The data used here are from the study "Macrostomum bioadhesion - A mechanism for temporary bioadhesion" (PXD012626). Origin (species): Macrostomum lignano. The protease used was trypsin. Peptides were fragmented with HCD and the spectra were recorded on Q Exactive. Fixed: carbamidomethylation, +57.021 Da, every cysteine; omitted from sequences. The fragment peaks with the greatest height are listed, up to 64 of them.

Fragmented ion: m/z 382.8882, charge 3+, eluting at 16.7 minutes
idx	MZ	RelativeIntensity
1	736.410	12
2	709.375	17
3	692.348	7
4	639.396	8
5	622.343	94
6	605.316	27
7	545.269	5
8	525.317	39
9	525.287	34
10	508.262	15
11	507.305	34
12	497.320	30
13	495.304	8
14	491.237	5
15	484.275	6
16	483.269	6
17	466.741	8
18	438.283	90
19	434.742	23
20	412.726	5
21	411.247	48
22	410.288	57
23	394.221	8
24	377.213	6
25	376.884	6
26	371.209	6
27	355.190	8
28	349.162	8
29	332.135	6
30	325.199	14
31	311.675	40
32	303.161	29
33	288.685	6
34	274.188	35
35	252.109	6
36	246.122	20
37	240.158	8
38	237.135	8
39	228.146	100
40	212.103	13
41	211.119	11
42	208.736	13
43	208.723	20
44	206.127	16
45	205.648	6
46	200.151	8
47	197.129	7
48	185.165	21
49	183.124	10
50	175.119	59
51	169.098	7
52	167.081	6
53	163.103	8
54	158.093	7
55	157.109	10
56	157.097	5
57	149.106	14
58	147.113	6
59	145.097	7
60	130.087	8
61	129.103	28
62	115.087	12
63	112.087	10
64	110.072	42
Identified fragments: y1 +R 175.119, y2 +V 274.188, y3 +H 411.247, y3^2 206.127, y4 +N 525.287, y5 +P 622.343, y5^2 311.675, y6 +S 709.375, y6^2 355.190, b2 +RA 228.146, b3 +P 325.199, b3^2 163.103, b4 +L 438.283, b5 +S 525.317, b7 +PN 736.410, y1-H2O 157.109, y1-NH3 158.093, y3-NH3 394.221, y4-NH3 508.262, y5-NH3 605.316, y5-NH3^2 303.161, y6-NH3 692.348, b2-NH3 211.119, b5-H2O 507.305, a2 200.151, a4 410.288, a5 497.320, precursor-H2O^3 376.884, precursor-NH3^3 377.213, int(AP) 169.098, int(PN) 212.103, int(HV) 237.135, int(NH) 252.109, int(PNH) 349.162, imm H 110.072, imm R-NH3 112.087
Putative peptide: RAPLSPNHVR [99%]
Monoisotopic mass: 1145.6418 Da; Matched intensity: 77%; Bonds covered: 8 of 9; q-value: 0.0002; Stretches of unproven order: R1-A2